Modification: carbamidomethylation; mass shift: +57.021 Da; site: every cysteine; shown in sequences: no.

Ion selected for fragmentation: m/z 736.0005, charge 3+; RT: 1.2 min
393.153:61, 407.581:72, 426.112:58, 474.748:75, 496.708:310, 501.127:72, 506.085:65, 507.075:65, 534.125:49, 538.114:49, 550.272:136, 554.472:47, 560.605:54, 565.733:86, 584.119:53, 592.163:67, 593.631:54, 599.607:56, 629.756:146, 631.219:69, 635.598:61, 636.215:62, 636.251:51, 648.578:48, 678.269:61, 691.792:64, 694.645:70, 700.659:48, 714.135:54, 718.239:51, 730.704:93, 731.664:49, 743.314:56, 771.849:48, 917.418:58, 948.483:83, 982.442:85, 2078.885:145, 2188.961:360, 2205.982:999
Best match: KDETHEHDHEVALDHEHK (0.60)
Matched peaks:
y8^2+	474.748
b8^2+	496.708
y4	550.272
b10^2+	629.756
y15^2+	917.418
y8	948.483
parent	2205.982

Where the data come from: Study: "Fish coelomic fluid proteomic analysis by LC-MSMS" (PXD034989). Digestion enzyme: trypsin. The spectra were recorded on timsTOF Pro.